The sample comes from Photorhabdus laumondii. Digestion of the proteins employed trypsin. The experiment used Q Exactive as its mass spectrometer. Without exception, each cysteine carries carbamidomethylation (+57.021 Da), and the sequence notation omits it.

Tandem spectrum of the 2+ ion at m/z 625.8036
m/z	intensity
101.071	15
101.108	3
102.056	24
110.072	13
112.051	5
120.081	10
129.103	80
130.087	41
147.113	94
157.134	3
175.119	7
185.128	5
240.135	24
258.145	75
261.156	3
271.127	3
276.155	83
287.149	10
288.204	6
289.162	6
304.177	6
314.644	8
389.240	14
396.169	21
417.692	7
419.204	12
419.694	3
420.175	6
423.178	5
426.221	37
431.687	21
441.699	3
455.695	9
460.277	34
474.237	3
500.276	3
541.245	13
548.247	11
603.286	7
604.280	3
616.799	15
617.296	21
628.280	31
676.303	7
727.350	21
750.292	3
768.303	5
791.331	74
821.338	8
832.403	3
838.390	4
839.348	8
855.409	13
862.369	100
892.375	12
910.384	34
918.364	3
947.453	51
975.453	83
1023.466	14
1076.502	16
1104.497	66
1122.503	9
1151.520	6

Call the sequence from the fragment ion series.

The 2+ precursor at m/z 625.8036 corresponds to a neutral mass of 1249.593 Da.

y ladder from the C-terminus, baseline water + proton = 19.018:
y1 147.113: +128.095 = K
y2 276.155: +129.042 = E
y3 389.240: +113.085 = L/I
y4 460.277: +71.037 = A
y? 832.403: +372.126 = an unresolved gap
Gap from the last y ion to MH+: 418.20 = an unresolved gap

b ladder, starting at 1.007 for a proton, read from the N-terminus:
b2 304.177: +303.170 = a gap that could be F + R
b3 419.204: +115.027 = D
b4 548.247: +129.043 = E
b5 676.303: +128.056 = Q
b6 791.331: +115.028 = D
b7 862.369: +71.038 = A
b8 975.453: +113.084 = L/I
b9 1104.497: +129.044 = E
End of the b ladder to MH+ - H2O: 128.09 = K

Sequence with mass gaps: <gap 303.170>DEQDALEK. L = Leu or Ile.

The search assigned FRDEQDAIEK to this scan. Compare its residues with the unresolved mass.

FR weighs 303.170, for the gap of 303.170.
The whole peptide comes to 1249.594 Da, against 1249.593 measured.

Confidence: 0.99
Ions assigned:
- 147.113: y1
- 276.155: y2
- 389.240: y3
- 460.277: y4
- 832.403: y7
- 304.177: b2
- 419.204: b3
- 548.247: b4
- 676.303: b5
- 791.331: b6
- 396.169: b6^2
- 862.369: b7
- 431.687: b7^2
- 975.453: b8
- 1104.497: b9
- 129.103: y1-18
- 130.087: y1-17
- 258.145: y2-18
- 287.149: b2-17
- 423.178: b7-17^2
- 947.453: a8
- 1076.502: a9
- 616.799: precursor-18^2
- 617.296: precursor-17^2
- 157.134: internal AI-28
- 185.128: internal AI
- 101.071: Imm-Q
- 101.108: Imm-K
- 102.056: Imm-E
- 120.081: Imm-F
Likely co-fragmented peptide: ECVNHGAAAIQVSNHGGR (3+), giving y1 175.119, y3 289.162, y4 426.221, b7 768.303, b8 839.348, b9 910.384, b10 1023.466, b11 1151.520